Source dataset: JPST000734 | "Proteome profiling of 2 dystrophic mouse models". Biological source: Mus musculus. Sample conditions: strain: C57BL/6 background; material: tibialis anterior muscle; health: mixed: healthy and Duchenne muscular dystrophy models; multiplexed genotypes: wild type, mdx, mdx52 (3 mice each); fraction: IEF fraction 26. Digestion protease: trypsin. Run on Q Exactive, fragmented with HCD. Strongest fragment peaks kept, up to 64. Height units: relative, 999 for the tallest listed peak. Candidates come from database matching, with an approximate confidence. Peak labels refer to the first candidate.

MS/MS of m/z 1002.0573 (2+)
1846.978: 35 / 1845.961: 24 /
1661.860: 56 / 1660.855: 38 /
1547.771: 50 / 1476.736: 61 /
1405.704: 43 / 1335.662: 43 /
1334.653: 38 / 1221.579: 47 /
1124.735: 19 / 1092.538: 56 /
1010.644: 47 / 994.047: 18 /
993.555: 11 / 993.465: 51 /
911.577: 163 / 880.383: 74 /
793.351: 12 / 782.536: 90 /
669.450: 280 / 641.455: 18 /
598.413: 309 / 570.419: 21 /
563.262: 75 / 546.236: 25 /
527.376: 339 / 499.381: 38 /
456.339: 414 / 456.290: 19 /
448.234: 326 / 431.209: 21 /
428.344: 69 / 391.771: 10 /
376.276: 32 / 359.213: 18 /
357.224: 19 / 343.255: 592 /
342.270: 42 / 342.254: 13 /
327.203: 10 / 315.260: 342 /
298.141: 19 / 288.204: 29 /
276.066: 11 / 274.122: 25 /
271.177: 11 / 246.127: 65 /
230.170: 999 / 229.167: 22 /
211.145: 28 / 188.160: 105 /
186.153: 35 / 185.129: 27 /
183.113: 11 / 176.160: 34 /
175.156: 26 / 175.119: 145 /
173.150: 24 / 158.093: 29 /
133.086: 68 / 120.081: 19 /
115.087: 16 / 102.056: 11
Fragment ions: [(175.119, "y1 +R"), (288.204, "y2 +I"), (448.234, "y3 +C[Carbamidomethyl]"), (563.262, "y4 +D"), (793.351, "y6 +TE"), (880.383, "y7 +S"), (993.465, "y8 +L"), (1092.538, "y9 +V"), (1221.579, "y10 +E"), (1334.653, "y11 +I"), (1405.704, "y12 +A"), (1476.736, "y13 +A"), (1547.771, "y14 +A"), (1660.855, "y15 +L"), (343.255, "b1 +[TMT6plex]-I"), (456.339, "b2 +L"), (527.376, "b3 +A"), (598.413, "b4 +A"), (669.450, "b5 +A"), (782.536, "b6 +I"), (911.577, "b7 +E"), (1010.644, "b8 +V"), (158.093, "y1-NH3"), (271.177, "y2-NH3"), (431.209, "y3-NH3"), (546.236, "y4-NH3"), (315.260, "a1"), (428.344, "a2"), (499.381, "a3"), (570.419, "a4"), (641.455, "a5"), (185.129, "LA internal"), (246.127, "C[Carbamidomethyl]I-CO internal"), (274.122, "C[Carbamidomethyl]I internal"), (276.066, "DC[Carbamidomethyl] internal"), (327.203, "LAAA internal"), (102.056, "imm(E)"), (230.170, "tag ion"), (1335.662, "y11 M+1"), (1661.860, "y15 M+1")]
Ranked matches: {"[TMT6plex]-ILAAAIEVLSTEDC[Carbamidomethyl]IR": 0.99}
Intensity explained: 88% | Bond coverage: 14 of 15 | Source protein: Probable proline--tRNA ligase, mitochondrial (Pars2, Q8CFI5) | Protein's organism: Mus musculus | Neutral mass: 2002.100 Da | Residues the ladder does not order: T11-E12